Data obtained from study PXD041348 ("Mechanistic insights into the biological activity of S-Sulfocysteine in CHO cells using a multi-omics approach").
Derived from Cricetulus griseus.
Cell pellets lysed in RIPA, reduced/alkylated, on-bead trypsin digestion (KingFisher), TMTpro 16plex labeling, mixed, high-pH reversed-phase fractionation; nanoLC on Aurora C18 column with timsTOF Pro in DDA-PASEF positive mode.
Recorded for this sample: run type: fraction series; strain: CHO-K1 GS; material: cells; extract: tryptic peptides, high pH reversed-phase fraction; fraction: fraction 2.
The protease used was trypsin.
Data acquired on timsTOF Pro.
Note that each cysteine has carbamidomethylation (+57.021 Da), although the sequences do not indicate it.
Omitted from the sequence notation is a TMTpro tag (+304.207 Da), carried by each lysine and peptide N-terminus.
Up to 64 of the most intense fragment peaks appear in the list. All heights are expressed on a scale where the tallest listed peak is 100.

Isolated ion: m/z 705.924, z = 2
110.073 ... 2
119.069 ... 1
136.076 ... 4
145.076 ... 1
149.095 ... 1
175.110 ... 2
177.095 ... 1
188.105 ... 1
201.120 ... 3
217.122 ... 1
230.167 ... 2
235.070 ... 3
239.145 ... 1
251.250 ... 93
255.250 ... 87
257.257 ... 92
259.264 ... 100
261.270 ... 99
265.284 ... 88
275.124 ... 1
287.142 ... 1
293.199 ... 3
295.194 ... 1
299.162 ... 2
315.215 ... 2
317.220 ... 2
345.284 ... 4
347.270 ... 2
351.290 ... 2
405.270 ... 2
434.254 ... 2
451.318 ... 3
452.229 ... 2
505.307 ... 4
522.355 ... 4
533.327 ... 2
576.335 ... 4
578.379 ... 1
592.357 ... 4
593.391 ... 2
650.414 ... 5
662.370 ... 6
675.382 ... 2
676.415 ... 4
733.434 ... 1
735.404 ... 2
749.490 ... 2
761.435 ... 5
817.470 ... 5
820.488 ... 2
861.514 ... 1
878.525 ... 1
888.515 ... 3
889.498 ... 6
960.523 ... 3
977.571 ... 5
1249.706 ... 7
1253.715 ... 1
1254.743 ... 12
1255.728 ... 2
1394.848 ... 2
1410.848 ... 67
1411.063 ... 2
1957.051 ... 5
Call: EVEVQAK
Probability correct: 0.90
Mods: only the fixed ones; Calculated mass: 1409.8375 Da; Share of listed intensity explained: 14%; Bonds covered: 6 of 6; Order taken from the database: none
Annotated peaks: 451.318: y1; 522.355: y2; 650.414: y3; 749.490: y4; 878.525: y5; 434.254: b1; 533.327: b2; 662.370: b3; 761.435: b4; 889.498: b5; 960.523: b6; 861.514: y5-NH3; 1410.848: prec